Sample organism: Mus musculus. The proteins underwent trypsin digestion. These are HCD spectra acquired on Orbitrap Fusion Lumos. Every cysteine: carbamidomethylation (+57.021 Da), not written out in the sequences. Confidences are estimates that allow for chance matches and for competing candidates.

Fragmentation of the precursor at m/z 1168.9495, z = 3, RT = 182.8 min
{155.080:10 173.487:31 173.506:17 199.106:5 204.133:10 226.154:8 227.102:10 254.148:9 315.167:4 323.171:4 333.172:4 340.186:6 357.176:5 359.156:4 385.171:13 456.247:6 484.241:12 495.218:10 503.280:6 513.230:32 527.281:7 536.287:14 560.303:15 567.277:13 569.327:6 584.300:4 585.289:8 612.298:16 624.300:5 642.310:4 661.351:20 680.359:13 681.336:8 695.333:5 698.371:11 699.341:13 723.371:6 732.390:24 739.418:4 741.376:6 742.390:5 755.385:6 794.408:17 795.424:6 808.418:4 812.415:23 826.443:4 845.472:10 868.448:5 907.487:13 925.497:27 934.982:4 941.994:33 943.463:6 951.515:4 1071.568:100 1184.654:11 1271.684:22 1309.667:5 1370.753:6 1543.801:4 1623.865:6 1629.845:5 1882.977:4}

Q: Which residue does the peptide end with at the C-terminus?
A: K, lysine.

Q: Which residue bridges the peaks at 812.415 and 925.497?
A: Taking the difference yields 113.082, in agreement with leucine or isoleucine (L/I), residue mass 113.084.

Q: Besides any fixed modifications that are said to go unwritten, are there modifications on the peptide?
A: Modifications to report: none.

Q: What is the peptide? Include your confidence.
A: GEGIGLDVALPTGEVTLPGVSGDVSLPEIATGGLEGK [0.99]

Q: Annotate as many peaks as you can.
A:
internal PG	155.080
internal PT	199.106
y2+	204.133
internal PE	227.102
internal PGV	254.148
y3-H2O+	315.167
y3+	333.172
internal LPE	340.186
b4+	357.176
internal VSGD	359.156
internal PTGE	385.171
internal PTGEV	484.241
y5+	503.280
internal PGVSGD	513.230
b6+	527.281
y11++	536.287
y6+	560.303
internal PTGEVT	585.289
b7-H2O+	624.300
b7+	642.310
y7+	661.351
b8-H2O+	723.371
y8+	732.390
b8+	741.376
b9-H2O+	794.408
b9+	812.415
y9+	845.472
b10-H2O+	907.487
b10+	925.497
y20++	941.994
y11+	1071.568
y12+	1184.654
y13+	1271.684
b14+	1309.667
y14+	1370.753
y17+	1629.845
y20+	1882.977

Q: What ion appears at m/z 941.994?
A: The ion observed at m/z 941.994 is y20++. It represents the last 20 residues (PGVSGDVSLPEIATGGLEGK), charge 2+.

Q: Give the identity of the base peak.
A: The annotation at m/z 1071.568 is y11+, which stands for the last 11 residues (PEIATGGLEGK), charge 1+.

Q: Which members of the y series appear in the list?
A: y2, y3, y5, y6, y7, y8, y9, y11, y12, y13, y14, y17 and y20.